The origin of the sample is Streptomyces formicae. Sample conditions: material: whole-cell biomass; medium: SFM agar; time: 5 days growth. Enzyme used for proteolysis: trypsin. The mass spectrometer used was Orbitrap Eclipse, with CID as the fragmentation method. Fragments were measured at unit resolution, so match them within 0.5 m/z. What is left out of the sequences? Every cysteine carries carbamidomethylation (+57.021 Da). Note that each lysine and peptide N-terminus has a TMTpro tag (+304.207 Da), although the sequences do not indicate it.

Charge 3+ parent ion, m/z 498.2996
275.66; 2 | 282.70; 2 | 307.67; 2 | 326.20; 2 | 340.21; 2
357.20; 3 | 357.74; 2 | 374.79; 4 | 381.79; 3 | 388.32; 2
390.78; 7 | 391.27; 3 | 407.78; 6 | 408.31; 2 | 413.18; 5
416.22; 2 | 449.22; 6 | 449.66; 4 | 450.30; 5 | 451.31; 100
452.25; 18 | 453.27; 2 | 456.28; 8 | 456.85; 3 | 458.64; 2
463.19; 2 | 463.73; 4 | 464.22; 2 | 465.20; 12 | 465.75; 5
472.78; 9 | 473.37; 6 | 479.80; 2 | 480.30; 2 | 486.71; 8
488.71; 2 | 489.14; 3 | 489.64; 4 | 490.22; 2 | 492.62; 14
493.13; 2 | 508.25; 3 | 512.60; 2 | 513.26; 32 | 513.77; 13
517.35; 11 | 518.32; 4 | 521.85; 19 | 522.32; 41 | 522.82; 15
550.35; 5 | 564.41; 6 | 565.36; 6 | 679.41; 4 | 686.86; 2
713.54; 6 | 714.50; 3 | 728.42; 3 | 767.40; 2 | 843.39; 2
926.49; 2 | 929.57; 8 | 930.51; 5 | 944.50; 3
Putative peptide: GMADLHLK (85%)
Molecular formula: C54[13C]14H115N13[15N]4O17S | Calculated monoisotopic mass: 1491.8729 Da | Precursor mass error: +2.7 ppm | Matched intensity: 41% | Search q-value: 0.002 | From protein: Helix-turn-helix transcriptional regulator (J4032_26125, A0ABY3WVH0) | Measured neutral mass: 1491.877 Da
Peak identities:
y1	451.31
y4(2+)	407.78
b4	679.41
b7(2+)	521.85
b7-18(2+) or b7-17(2+)	513.26
p-18(3+)	492.62
y1+i	452.25